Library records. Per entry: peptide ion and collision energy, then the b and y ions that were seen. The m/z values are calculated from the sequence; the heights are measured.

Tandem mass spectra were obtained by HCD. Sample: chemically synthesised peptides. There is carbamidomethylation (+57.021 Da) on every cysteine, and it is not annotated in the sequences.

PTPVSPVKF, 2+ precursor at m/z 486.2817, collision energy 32
874.503: 11 "y8"
773.456: 100 "y7"
678.382: 4 "b7"
676.403: 11 "y6"
579.314: 3 "b6"
577.334: 53 "y5"
490.302: 38 "y4"
482.261: 7 "b5"
437.755: 5 "y8 2+"
395.229: 5 "b4"
393.250: 3 "y3"
387.231: 43 "y7 2+"
296.160: 1 "b3"
294.181: 37 "y2"
199.108: 53 "b2"
166.086: 12 "y1"

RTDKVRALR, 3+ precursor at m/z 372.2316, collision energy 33
501.278: 11 "b4"
479.793: 43 "y8 2+"
470.788: 14 "b8 2+"
429.269: 9 "y7 2+"
414.246: 4 "b7 2+"
378.727: 4 "b6 2+"
373.183: 51 "b3"
371.756: 100 "y6 2+"
359.240: 22 "y3"
307.708: 3 "y5 2+"
300.677: 3 "b5 2+"
288.203: 10 "y2"
175.119: 75 "y1"

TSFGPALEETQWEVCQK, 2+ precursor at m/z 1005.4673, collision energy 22
1863.822: 3 "b16"
1735.763: 3 "b15"
1674.779: 9 "y14"
1617.758: 16 "y13"
1575.733: 18 "b14"
1520.705: 4 "y12"
1476.664: 12 "b13"
1449.668: 26 "y11"
1347.622: 8 "b12"
1336.584: 78 "y10"
1207.541: 41 "y9"
1161.542: 13 "b11"
1078.499: 33 "y8"
1033.484: 9 "b10"
977.451: 23 "y7"
954.943: 7 "y16 2+"
932.436: 14 "b9"
911.427: 100 "y15 2+"
849.392: 40 "y6"
837.893: 83 "y14 2+"
809.383: 74 "y13 2+"
803.393: 22 "b8"
674.351: 33 "b7"
663.313: 36 "y5"
561.267: 16 "b6"
534.270: 40 "y4"
435.202: 79 "y3"
393.177: 13 "b4"
336.155: 2 "b3"
275.171: 12 "y2"
189.087: 4 "b2"
147.113: 8 "y1"

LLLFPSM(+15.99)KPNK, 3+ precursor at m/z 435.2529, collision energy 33
964.492: 4 "y8"
817.424: 57 "y7"
720.371: 20 "y6"
633.339: 6 "y5"
595.834: 1 "y10 2+"
539.292: 2 "y9 2+"
486.303: 7 "y4"
482.750: 21 "y8 2+"
409.215: 100 "y7 2+"
360.689: 2 "y6 2+"
358.208: 23 "y3"
340.259: 2 "b3"
317.173: 2 "y5 2+"
261.156: 13 "y2"
227.175: 46 "b2"
147.113: 10 "y1"

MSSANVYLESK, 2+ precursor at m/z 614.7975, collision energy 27
1097.547: 89 "y10"
1010.515: 100 "y9"
923.483: 31 "y8"
852.446: 56 "y7"
738.403: 28 "y6"
639.335: 66 "y5"
590.260: 6 "b6"
549.277: 4 "y10 2+"
505.761: 4 "y9 2+"
491.192: 4 "b5"
476.271: 18 "y4"
426.727: 1 "y7 2+"
377.149: 2 "b4"
363.187: 14 "y3"
306.112: 7 "b3"
234.145: 23 "y2"
219.080: 40 "b2"
147.113: 4 "y1"

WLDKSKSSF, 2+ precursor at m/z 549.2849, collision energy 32
932.484: 28 "b8"
845.452: 32 "b7"
758.420: 26 "b6"
630.325: 4 "b5"
379.713: 2 "b6 2+"
340.150: 3 "y3"
253.118: 53 "y2"
166.086: 100 "y1"

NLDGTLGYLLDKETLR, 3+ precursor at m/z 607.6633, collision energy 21
853.970: 3 "y15 2+"
823.935: 27 "b15 2+"
797.428: 100 "y14 2+"
739.914: 21 "y13 2+"
711.404: 3 "y12 2+"
660.880: 7 "y11 2+"
604.338: 9 "y10 2+"
343.161: 3 "b3"
228.134: 19 "b2"

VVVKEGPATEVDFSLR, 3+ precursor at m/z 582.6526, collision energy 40
1320.643: 10 "y12"
1191.600: 13 "y11"
1134.579: 8 "y10"
1037.526: 4 "y9"
1010.552: 2 "b10"
966.489: 12 "y8"
881.509: 3 "b9"
865.441: 23 "y7"
780.461: 6 "b8"
774.407: 2 "y14 2+"
736.399: 52 "y6"
724.873: 7 "y13 2+"
637.330: 86 "y5"
612.372: 8 "b6"
555.350: 6 "b5"
522.303: 100 "y4"
426.307: 2 "b4"
375.235: 24 "y3"
355.216: 1 "b7 2+"
298.213: 4 "b3"
288.203: 7 "y2"
199.144: 43 "b2"
175.119: 34 "y1"

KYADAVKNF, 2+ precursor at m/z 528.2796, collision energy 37
927.457: 10 "y8"
776.430: 25 "b7"
764.394: 20 "y7"
693.357: 10 "y6"
648.335: 80 "b6"
578.330: 10 "y5"
549.267: 40 "b5"
507.293: 15 "y4"
478.230: 35 "b4"
445.740: 10 "b8 2+"
408.224: 100 "y3"
363.203: 30 "b3"
292.166: 25 "b2"
280.129: 55 "y2"
275.137: 20 "b5 2+"
166.086: 35 "y1"

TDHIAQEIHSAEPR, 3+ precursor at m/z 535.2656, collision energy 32
1137.565: 5 "y10"
1066.528: 3 "y9"
938.469: 9 "y8"
908.447: 11 "b8"
809.426: 9 "y7"
795.363: 27 "b7"
696.342: 54 "y6"
694.357: 9 "y12 2+"
666.813: 8 "b12 2+"
666.321: 11 "b6"
625.828: 29 "y11 2+"
602.291: 2 "b11 2+"
569.286: 53 "y10 2+"
566.773: 4 "b10 2+"
559.283: 82 "y5"
538.262: 11 "b5"
533.767: 8 "y9 2+"
523.257: 11 "b9 2+"
472.251: 16 "y4"
469.738: 3 "y8 2+"
467.225: 17 "b4"
405.217: 11 "y7 2+"
401.214: 5 "y3"
398.185: 2 "b7 2+"
354.141: 53 "b3"
348.675: 34 "y6 2+"
272.172: 100 "y2"
217.082: 4 "b2"
175.119: 6 "y1"

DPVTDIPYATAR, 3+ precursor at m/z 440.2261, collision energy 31
738.367: 3 "b7"
678.357: 36 "y6"
641.314: 64 "b6"
581.304: 69 "y5"
528.230: 100 "b5"
418.241: 73 "y4"
413.203: 41 "b4"
347.204: 14 "y3"
339.682: 30 "y6 2+"
312.155: 55 "b3"
246.156: 9 "y2"
213.087: 32 "b2"
175.119: 39 "y1"

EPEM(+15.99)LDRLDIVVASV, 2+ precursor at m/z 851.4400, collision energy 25
1497.762: 5 "b13"
1426.725: 13 "b12"
1327.656: 27 "b11"
1228.588: 16 "b10"
1115.504: 7 "b9"
1086.615: 1 "y10"
1000.477: 2 "b8"
887.393: 1 "b7"
792.901: 14 "b14 2+"
749.385: 45 "b13 2+"
713.866: 71 "b12 2+"
664.332: 100 "b11 2+"
614.798: 46 "b10 2+"
587.376: 1 "y6"
558.255: 10 "b9 2+"
474.292: 8 "y5"
375.224: 17 "y4"
276.155: 20 "y3"
227.103: 1 "b2"
205.118: 34 "y2"
118.086: 3 "y1"